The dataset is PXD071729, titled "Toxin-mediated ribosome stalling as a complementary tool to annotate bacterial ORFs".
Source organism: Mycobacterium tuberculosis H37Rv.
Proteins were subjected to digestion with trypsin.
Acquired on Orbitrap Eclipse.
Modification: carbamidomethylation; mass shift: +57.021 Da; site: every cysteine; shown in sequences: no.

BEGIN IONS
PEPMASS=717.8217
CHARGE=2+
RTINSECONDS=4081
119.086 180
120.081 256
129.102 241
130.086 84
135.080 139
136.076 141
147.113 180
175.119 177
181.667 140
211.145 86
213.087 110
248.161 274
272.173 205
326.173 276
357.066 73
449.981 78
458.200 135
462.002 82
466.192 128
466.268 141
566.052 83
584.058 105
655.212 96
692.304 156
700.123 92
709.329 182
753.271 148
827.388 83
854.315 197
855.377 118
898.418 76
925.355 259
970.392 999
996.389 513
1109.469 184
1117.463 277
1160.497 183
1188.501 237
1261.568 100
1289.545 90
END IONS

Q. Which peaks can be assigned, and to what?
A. [(175.119, "y(1)+ +R"), (466.192, "y(3)+ +MC"), (753.271, "y(6)+ +GDD"), (854.315, "y(7)+ +T"), (925.355, "y(8)+ +A"), (996.389, "y(9)+ +A"), (1109.469, "y(10)+ +L"), (213.087, "b(2)+ +DP"), (326.173, "b(3)+ +L")]

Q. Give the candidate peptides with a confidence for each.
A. DPLLAATGDDMCR
Estimated confidence: confident
Likely also present: GREDSFYDFATK, 2+, precursor 718.33. Ions: y(1)+ 147.113, y(2)+ 248.161, b(4)+ 458.200, y(4)+ 466.268, b(6)+ 692.304, b(8)+ 970.392, b(9)+ 1117.463, b(10)+ 1188.501, b(11)+ 1289.545